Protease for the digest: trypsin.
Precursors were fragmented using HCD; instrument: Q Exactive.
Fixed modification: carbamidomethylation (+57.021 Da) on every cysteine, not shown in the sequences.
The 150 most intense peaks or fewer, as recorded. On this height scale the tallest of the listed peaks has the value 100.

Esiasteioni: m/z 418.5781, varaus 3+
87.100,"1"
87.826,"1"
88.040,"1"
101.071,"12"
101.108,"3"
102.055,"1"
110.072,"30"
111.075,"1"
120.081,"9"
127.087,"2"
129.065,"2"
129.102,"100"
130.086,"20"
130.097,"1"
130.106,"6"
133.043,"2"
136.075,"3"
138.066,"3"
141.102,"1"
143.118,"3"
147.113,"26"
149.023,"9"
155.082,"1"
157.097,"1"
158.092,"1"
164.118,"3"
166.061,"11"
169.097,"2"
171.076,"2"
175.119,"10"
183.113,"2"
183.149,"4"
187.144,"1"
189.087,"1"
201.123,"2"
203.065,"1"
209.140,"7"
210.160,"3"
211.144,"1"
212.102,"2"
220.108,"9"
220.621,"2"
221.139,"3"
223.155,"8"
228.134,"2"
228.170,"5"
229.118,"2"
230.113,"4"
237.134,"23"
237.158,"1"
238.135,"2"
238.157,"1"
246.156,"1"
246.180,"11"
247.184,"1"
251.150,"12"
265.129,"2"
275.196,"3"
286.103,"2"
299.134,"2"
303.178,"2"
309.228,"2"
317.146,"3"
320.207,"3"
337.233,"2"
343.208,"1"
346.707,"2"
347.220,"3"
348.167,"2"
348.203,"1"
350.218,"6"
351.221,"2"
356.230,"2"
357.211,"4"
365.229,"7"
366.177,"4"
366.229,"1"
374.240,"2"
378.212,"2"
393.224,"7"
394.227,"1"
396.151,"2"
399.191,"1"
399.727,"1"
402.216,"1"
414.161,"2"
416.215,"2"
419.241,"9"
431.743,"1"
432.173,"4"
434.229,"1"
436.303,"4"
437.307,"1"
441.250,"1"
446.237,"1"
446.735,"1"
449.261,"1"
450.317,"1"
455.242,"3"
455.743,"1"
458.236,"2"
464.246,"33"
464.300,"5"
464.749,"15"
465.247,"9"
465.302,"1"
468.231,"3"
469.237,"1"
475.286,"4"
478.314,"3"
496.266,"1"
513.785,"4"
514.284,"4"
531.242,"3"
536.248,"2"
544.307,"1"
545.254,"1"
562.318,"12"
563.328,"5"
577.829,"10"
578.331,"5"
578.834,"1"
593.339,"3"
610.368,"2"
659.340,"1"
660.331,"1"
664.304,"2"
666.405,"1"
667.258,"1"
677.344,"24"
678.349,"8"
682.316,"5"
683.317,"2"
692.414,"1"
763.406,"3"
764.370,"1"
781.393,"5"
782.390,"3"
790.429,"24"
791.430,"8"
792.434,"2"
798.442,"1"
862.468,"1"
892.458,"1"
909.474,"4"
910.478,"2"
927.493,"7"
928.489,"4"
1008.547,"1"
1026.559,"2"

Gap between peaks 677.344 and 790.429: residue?
The difference is 113.085, which corresponds to leucine or isoleucine (L/I), residue mass 113.084.

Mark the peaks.
y_1-H2O	129.102
y_8^2	464.246
imm(H)	110.072
y_1	147.113
y_7	790.429
y_6	677.344
y_1-NH3	130.086
y_8^2 isotope	464.749
y_5	562.318
imm(Q)	101.071
y_2	246.180
y_10^2	577.829
internal-VHLD	465.247
y_7 isotope	791.430
y_6 isotope	678.349
internal-KVH	365.229
y_8	927.493
y_1-H2O isotope	130.106
internal-VHL	350.218
y_10^2 isotope	578.331
b_2	228.170
b_4	464.300
y_8-H2O	909.474
internal-HLD	366.177
y_9^2	513.785
y_8 isotope	928.489
y_9^2 isotope	514.284
y_4	475.286
internal-DSTQ	432.173
y_3-NH3	357.211
a_4	436.303
internal-STQ	317.146
y_8-H2O^2	455.242
internal-KVHL	478.314
b_2-H2O	210.160
imm(K)	101.108
y_8-H2O isotope	910.478
internal-STQ-H2O	299.134
y_3-H2O	356.230
y_3	374.240
b_6^2	346.707
y_9	1026.559
b_3-H2O	309.228
internal-STQV	416.215
y_7 2nd isotope	792.434
internal-VHL isotope	351.221
b_8-H2O^2	431.743
y_8-H2O^2 isotope	455.743
y_2 isotope	247.184
internal-KVH isotope	366.229
b_9	1008.547
y_6-H2O	659.340
a_4 isotope	437.307
b_2-NH3	211.144
imm(H) isotope	111.075
b_9-NH3^2	496.266
b_4 isotope	465.302
b_6	692.414
y_5-H2O	544.307
b_8-H2O	862.468
imm(D)	88.040
y_10^2 2nd isotope	578.834

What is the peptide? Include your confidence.
1) VKVHLDSTQVK [0.99]